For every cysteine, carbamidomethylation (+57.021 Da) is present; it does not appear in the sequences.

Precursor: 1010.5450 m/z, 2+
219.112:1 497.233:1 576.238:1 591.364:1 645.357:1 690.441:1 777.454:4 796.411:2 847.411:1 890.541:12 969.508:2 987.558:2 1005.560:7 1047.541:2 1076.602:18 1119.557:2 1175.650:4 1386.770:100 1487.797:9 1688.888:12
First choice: AFLGGSTPNVADLSVFGVLR (confidence 99%)
PTMs: none; Molecular formula: C92H146N24O27; Calculated monoisotopic mass: 2019.0789 Da; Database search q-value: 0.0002; From protein: Prostaglandin E synthase 2 (PPAR00522_LOCUS386, A0A7S0Y748); Position in protein: 322-341
Explained peaks: 591.364 = y5+; 690.441 = y6+; 777.454 = y7+; 890.541 = y8+; 1005.560 = y9+; 1076.602 = y10+; 1175.650 = y11+; 645.357 = y12++; 1386.770 = y13+; 1487.797 = y14+; 1688.888 = y17+; 219.112 = b2+; 987.558 = y9-H2O+; 497.233 = int. PNVAD

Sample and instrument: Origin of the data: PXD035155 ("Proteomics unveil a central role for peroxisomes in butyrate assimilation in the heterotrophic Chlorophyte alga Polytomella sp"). Sample organism: Polytomella sp. SAG 198.80. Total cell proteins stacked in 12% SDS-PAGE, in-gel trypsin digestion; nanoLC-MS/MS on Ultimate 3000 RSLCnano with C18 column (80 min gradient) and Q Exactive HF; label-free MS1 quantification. Sample details: strain: SAG 198.80; material: cells; medium: HBP medium with butyrate (1 gC/L); time: exponential growth phase. Proteins were cut into peptides with trypsin. Recorded on Q Exactive HF.